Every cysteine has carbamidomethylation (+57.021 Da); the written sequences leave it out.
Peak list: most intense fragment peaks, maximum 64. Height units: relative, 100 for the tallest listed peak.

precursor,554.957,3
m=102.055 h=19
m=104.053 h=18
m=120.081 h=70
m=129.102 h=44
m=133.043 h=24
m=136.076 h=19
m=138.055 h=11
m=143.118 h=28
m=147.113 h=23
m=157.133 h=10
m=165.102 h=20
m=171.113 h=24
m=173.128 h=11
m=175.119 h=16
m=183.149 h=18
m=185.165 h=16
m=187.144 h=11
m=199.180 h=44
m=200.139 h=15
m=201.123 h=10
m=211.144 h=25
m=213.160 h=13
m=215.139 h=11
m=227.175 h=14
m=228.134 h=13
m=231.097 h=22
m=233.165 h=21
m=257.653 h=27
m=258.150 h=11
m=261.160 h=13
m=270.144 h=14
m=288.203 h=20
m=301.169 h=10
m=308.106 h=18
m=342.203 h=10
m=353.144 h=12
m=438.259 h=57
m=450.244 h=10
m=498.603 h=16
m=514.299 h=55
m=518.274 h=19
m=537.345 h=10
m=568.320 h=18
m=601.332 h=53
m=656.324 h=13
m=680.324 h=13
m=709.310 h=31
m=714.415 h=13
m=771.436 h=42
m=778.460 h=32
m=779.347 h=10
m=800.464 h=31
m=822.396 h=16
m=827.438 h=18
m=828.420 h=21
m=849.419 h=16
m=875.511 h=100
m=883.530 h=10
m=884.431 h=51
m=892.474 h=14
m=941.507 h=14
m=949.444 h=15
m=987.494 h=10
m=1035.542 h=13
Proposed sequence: MKNFEELGLSPEIR
Estimated probability: 99%
Next best: n/a
Modifications: none | Theoretical neutral mass: 1661.8447 Da | Neutral mass: 1661.849 Da | Order taken from the database: M1-E6, P11-E12
Fragment assignments:
y1+: 175.119
y2+: 288.203
y4+: 514.299
y4++: 257.653
y5+: 601.332
y5++: 301.169
y6+: 714.415
y7+: 771.436
b6+: 779.347
b8+: 949.444
imm. E: 102.055
imm. M: 104.053
imm. F: 120.081

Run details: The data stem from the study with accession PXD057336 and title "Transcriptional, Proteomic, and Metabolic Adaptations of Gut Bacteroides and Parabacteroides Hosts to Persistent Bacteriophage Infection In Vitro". The proteins were cleaved with trypsin. Precursors were fragmented using HCD; instrument: Orbitrap Exploris 480.